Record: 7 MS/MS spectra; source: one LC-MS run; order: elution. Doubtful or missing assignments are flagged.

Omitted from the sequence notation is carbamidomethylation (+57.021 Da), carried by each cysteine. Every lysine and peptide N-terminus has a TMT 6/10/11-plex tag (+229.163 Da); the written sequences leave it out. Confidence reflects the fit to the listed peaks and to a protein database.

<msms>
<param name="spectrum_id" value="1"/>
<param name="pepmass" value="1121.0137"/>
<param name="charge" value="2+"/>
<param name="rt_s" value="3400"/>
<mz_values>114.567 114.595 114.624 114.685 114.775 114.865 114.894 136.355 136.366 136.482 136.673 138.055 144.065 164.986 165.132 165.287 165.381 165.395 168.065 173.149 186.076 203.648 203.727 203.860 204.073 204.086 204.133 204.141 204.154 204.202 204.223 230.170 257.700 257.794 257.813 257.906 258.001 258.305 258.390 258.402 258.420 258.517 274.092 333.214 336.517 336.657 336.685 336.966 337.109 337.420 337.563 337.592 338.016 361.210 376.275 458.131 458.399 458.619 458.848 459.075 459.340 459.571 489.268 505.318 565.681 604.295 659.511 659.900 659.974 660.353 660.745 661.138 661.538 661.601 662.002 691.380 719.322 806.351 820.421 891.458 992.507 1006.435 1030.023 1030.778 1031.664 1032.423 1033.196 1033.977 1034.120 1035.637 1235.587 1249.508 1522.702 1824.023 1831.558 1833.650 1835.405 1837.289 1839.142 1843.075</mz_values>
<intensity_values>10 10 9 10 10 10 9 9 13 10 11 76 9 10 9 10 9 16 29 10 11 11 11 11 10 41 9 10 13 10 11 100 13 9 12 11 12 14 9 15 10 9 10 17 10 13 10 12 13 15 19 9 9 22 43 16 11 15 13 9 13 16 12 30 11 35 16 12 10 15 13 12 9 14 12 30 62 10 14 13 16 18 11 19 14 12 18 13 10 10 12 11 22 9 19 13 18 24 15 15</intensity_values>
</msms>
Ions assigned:
cleaved tag 230.170
a1 333.214
b1 361.210
y1 376.275
b2 489.268
y2 505.318
b3 604.295
y4 691.380
b4 719.322
b5 806.351
y5 820.421
y6 891.458
y7 992.507
b7 1006.435
y9 1235.587
b9 1249.508
y12 1522.702
Sequence: MQN(deam)DSAENETAEGEEK
Assignment confidence: very high, 98%
Other possibilities: none close

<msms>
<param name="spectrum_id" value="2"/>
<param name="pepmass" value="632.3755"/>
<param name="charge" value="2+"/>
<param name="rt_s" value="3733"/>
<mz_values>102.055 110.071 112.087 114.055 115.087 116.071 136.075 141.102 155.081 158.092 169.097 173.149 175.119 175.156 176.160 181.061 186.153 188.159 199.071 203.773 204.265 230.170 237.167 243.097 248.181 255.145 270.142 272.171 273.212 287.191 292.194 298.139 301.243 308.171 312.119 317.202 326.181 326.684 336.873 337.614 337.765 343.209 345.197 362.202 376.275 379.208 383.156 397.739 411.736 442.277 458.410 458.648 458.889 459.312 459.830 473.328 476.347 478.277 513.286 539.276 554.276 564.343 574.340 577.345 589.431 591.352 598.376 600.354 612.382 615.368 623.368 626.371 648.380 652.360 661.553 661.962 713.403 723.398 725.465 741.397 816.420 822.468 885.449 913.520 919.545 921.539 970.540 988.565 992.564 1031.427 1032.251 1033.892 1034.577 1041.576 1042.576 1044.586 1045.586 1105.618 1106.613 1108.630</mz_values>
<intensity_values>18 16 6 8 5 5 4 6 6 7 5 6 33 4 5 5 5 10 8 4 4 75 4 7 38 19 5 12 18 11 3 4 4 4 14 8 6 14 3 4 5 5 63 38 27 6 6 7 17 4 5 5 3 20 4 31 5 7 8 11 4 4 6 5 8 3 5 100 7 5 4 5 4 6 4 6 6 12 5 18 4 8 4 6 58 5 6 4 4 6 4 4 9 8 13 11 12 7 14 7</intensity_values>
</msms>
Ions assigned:
immonium H 110.071
immonium R-NH3 112.087
y1-NH3 158.092
y1 175.119
cleaved tag 230.170
y2-NH3 255.145
y2 272.171
int(GHL) 308.171
a1 317.202
y3-NH3 326.181
y3 343.209
b1 345.197
b5^2 362.202
int(GHLA) 379.208
b6^2 411.736
y4 442.277
b3 539.276
y6 612.382
precursor-H2O^2 623.368
b4 652.360
b5 723.398
y7 725.465
b6 822.468
y9 919.545
b7 921.539
b8 992.564
Sequence: N(deam)GHLAVVAPR
Assignment confidence: high, 90%
Other possibilities: none close

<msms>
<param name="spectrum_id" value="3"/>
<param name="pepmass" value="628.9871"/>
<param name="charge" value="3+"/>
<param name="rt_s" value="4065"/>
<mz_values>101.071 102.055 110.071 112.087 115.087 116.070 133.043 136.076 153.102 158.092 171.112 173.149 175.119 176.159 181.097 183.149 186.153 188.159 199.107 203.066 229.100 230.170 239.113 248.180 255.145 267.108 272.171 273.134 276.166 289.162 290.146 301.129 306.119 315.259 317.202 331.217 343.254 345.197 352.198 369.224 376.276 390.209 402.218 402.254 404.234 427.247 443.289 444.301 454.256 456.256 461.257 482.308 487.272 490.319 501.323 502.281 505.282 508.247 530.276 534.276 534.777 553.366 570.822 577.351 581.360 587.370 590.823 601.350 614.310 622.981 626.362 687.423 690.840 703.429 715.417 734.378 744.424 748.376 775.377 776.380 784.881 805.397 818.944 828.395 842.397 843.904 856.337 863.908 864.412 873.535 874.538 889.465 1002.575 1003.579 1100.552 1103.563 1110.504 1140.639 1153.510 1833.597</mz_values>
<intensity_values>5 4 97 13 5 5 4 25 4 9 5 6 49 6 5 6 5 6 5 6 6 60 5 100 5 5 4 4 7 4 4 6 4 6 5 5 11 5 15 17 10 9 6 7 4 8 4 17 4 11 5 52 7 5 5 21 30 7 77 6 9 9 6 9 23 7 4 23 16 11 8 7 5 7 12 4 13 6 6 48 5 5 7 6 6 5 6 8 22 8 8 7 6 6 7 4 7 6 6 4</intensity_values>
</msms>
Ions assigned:
immonium R-NH3 112.087
y1-NH3 158.092
y1 175.119
cleaved tag 230.170
y2 276.166
b1 317.202
y3 390.209
b2 404.234
b3-H2O 487.272
b3 505.282
precursor-H2O^3 622.981
a5 687.423
y13^2 690.840
b5 715.417
y15^2 784.881
y8-NH3 856.337
y11-NH3 1153.510
Sequence: SSTPLPTVSSSAENTR and a sodium ion in place of a proton (+21.982 Da), position not fixed by the fragments
Assignment confidence: low, 40%
Other possibilities: none close

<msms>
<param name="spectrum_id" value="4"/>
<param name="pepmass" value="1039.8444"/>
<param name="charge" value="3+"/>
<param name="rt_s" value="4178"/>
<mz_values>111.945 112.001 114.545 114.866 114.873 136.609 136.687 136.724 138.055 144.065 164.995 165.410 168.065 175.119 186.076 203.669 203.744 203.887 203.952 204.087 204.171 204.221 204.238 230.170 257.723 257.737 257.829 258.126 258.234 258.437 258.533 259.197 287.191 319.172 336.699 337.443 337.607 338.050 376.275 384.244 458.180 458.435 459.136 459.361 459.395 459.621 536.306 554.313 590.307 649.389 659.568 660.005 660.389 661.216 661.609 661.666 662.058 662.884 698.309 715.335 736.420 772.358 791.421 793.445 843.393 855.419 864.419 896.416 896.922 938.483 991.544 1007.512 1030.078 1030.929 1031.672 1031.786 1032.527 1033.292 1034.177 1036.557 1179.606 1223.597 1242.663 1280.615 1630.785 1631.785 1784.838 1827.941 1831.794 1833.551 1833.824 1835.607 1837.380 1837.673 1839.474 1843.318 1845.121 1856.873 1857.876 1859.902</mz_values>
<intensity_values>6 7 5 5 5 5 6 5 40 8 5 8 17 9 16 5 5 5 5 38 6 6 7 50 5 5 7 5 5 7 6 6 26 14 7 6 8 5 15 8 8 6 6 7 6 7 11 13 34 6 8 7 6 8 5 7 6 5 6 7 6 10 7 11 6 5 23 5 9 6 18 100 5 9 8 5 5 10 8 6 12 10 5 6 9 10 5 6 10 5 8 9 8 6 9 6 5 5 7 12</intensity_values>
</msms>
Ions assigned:
cleaved tag 230.170
y1 376.275
y2 536.306
b6^2 590.307
y3 649.389
y4 736.420
y5 793.445
y7 991.544
b6 1179.606
Sequence: DKTCTDPNSTESSENPTGSLCK picked at isotope +2
Assignment confidence: high, 90%
Other possibilities: none close

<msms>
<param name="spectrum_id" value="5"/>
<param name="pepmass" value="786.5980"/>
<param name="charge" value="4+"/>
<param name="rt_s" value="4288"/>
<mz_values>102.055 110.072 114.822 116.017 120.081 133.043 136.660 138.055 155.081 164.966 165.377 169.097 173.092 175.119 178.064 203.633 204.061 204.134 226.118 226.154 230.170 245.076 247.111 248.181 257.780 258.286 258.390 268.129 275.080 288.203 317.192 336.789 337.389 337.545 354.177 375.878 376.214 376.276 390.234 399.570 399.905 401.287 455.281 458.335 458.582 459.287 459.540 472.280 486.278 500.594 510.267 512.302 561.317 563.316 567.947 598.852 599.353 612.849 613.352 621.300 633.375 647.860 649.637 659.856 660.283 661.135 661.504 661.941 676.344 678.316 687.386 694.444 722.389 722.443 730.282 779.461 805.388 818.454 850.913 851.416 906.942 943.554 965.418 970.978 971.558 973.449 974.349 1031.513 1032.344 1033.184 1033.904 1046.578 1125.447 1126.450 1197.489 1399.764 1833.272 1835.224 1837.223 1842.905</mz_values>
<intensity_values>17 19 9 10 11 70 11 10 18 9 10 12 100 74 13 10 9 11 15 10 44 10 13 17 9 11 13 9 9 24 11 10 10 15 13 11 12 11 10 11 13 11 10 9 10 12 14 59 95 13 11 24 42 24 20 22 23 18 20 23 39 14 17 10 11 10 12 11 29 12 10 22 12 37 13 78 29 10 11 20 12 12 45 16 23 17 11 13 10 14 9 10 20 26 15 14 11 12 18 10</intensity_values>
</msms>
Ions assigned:
immonium E 102.055
immonium H 110.072
immonium C(cam) 133.043
y1 175.119
cleaved tag 230.170
y2 288.203
b6^3 375.878
b6^3 iso1 376.214
y3 401.287
b4^2 486.278
y4 561.317
b6^2 563.316
b7^2 612.849
b7^2 iso1 613.352
y5 676.344
y6 805.388
a4 943.554
y7 965.418
b4 971.558
b13^2 973.449
y8 1125.447
y8 iso1 1126.450
Sequence: KCSHPGVCN(deam)SDEDACCEDCLLR picked at isotope +2
Assignment confidence: low, 60%
Other possibilities: KCSHPGVCNSDEDACCEDCLLR picked at isotope +3 - very low, 30%
Either deamidation, or the instrument picked a heavier isotope.

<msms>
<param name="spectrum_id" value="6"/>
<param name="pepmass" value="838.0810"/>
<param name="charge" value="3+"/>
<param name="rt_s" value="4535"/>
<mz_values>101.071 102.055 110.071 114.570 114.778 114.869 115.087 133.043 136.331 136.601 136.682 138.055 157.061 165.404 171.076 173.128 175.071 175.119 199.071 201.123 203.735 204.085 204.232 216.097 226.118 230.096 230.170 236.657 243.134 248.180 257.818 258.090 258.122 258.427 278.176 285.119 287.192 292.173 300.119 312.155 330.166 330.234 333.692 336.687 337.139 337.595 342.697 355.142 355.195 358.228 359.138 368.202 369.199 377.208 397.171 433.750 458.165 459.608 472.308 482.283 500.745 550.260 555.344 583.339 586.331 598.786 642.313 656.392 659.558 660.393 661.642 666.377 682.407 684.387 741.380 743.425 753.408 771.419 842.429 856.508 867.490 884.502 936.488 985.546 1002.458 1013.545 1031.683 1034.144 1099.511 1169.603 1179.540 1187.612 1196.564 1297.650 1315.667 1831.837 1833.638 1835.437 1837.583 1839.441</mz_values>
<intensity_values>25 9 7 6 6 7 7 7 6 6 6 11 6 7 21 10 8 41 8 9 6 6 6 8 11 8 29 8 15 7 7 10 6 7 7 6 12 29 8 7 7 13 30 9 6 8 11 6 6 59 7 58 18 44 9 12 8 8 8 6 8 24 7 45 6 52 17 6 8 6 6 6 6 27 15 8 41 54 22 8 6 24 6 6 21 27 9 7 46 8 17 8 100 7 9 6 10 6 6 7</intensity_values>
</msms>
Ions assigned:
immonium Q 101.071
immonium E 102.055
immonium H 110.071
immonium C(cam) 133.043
int(SS-H2O) 157.061
int(SL-CO) 173.128
int(SS) 175.071
y1 175.119
int(SL) 201.123
int(SQ) 216.097
int(PQ) 226.118
int(PC-CO) 230.096
cleaved tag 230.170
int(LE) 243.134
int(PC) 258.090
b1 287.192
int(SLE-H2O) 312.155
int(SLE) 330.166
a2 330.234
int(PPC) 355.142
b2 358.228
int(PCT) 359.138
y3 369.199
y4 482.283
y9^2 550.260
a4 555.344
b4 583.339
y10^2 598.786
y5 642.313
a5 656.392
b5-H2O 666.377
b5 684.387
y6 741.380
a6 743.425
b6-H2O 753.408
b6 771.419
y7 842.429
a7 856.508
b7 884.502
a8 985.546
y8 1002.458
b8 1013.545
y9 1099.511
b10-H2O 1169.603
y10-NH3 1179.540
b10 1187.612
y10 1196.564
b11-H2O 1297.650
b11 1315.667
Sequence: GAPQTSLESSQPPCTVCIGHR picked at isotope +1
Assignment confidence: very high, 99%
Other possibilities: none close

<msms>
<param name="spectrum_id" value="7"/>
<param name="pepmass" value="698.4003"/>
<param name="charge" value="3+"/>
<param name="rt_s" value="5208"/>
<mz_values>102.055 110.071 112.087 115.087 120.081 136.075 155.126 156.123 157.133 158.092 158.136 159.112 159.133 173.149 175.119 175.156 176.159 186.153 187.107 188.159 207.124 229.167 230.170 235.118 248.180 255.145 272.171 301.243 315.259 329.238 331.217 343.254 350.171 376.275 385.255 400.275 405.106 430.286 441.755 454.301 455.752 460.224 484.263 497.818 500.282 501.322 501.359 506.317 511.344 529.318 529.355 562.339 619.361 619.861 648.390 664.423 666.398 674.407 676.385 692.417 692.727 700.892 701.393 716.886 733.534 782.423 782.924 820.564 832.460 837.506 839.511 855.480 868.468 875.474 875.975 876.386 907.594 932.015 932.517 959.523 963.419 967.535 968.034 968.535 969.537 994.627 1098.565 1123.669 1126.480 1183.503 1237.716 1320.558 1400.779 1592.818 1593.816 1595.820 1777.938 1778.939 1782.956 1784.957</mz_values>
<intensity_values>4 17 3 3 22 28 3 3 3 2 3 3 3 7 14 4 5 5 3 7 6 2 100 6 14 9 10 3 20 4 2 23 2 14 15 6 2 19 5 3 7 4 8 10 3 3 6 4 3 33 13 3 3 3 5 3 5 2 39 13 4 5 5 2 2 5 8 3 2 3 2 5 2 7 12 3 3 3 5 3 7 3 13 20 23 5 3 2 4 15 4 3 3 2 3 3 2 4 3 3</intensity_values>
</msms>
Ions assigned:
immonium E 102.055
immonium Y 136.075
cleaved tag 230.170
a1 315.259
b1 343.254
int(SVY) 350.171
y1 376.275
b2 430.286
y4^2 454.301
y5^2 497.818
a3 501.359
b3-H2O 511.344
b3 529.355
y6^2 562.339
y7^2 619.361
y7^2 iso1 619.861
a4 664.423
b4-H2O 674.407
b4 692.417
y8^2 700.892
y8^2 iso1 701.393
y2 733.534
y9^2 782.423
y9^2 iso1 782.924
y3 820.564
b5 855.480
y11^2 875.474
y11^2 iso1 875.975
y4 907.594
y5 994.627
b7 1098.565
y6 1123.669
y7 1237.716
y8 1400.779
Sequence: ISVYYNESSSKK picked at isotope +1
Assignment confidence: very high, 99%
Other possibilities: none close

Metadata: Material from Mus musculus was analysed. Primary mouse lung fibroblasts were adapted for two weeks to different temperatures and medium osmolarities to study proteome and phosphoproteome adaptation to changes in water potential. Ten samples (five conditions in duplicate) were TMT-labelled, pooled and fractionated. Sample conditions: material: primary lung fibroblasts; tmt channels: control, hypoosmotic, hyperosmotic, low temperature, high temperature (duplicates) mixed in one run. The protein sample was treated with trypsin for digestion. Setup: Q Exactive, HCD.